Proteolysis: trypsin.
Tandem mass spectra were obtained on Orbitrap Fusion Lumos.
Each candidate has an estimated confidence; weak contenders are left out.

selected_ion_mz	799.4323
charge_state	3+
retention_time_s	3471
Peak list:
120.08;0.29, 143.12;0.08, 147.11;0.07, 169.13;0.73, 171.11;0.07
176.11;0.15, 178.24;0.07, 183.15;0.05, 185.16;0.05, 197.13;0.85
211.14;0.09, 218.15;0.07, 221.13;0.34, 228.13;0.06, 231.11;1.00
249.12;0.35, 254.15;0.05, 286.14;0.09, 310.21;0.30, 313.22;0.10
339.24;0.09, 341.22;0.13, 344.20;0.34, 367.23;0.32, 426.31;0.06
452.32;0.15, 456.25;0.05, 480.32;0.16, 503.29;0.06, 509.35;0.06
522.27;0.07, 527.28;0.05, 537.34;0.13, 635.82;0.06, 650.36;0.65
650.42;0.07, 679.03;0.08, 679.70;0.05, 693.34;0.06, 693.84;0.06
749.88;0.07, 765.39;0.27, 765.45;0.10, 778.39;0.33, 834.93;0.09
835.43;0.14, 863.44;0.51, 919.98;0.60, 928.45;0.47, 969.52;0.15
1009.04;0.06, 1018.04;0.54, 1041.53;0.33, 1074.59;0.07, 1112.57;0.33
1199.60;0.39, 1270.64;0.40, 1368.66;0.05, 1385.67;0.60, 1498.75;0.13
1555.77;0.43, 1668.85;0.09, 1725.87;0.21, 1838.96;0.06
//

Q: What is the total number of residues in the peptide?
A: 22 residues in total.

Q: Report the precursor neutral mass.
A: 2395.275 Da, found by subtracting 1.00728 from the m/z and multiplying the difference by 3.

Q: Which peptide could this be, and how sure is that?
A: FTLPVIGLGIDASALYDFREAK - 99%

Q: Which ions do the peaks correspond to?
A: 231.11: b2-H2O, 197.13: int. PV, 169.13: int. PV-CO, 650.36: y5, 919.98: y17++, 1385.67: y12, 1018.04: y19++, 863.44: y16++, 928.45: y7, 1555.77: y14, 1270.64: y11, 1199.60: y10, 249.12: b2, 221.13: a2, 344.20: b3-H2O, 1041.53: y8, 778.39: y14++, 1112.57: y9, 367.23: int. PVIG, 310.21: int. LPV, 120.08: F immonium, 765.39: y6, 1725.87: y16, 480.32: int. PVIGL, 969.52: y18++, 835.43: y15++ M+1, 1498.75: y13, 537.34: int. PVIGLG, 341.22: int. IGLG, 1668.85: y15, 834.93: y15++, 211.14: int. LP, 286.14: int. GID, 679.03: y19+++, 143.12: int. IG-CO, 171.11: int. IG, 218.15: y2, 749.88: y13++, 147.11: y1, 1074.59: y20++, 503.29: y4, 1009.04: y19-H2O++, 693.84: y12++ M+1, 693.34: y12++, 635.82: y11++, 228.13: int. GLG, 1838.96: y17, 183.15: int. LP-CO